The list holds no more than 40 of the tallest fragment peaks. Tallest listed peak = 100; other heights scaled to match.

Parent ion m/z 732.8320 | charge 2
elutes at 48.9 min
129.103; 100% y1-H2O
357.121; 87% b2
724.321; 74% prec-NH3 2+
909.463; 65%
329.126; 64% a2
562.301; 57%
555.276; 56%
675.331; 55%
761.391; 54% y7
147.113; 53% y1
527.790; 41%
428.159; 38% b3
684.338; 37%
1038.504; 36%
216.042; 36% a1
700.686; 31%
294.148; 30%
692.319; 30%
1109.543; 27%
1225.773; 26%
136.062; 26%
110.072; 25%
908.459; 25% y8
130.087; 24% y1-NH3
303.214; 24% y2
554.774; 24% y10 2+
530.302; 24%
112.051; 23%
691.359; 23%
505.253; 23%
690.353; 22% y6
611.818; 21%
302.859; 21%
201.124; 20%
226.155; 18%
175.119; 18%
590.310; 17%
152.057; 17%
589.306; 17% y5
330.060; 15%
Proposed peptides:
- Y[+79.9663]LAEFATGNDRK (high)
Formula: C61H94N17O23P | Mass error: +3.3 ppm | Intensity explained: 45% | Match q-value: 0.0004 | Protein: 14-3-3 protein epsilon (YWHAE, P62258) | Protein positions: 131-142 | Organism: Homo sapiens | Order not shown by the fragments: Y1-L2, G8-D10

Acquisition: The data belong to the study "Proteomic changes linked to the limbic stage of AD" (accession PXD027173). Organism of origin: Homo sapiens. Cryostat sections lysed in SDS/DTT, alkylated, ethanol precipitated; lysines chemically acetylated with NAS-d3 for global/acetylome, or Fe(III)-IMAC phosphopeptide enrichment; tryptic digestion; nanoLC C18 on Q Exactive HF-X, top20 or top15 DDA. Sample conditions: material: brain tissue, entorhinal cortex; clinical group: Alzheimer's disease (Braak stage III-IV); extract: Fe(III)-IMAC phosphopeptide enrichment. Digestion of the proteins employed trypsin. Peptides were fragmented with HCD.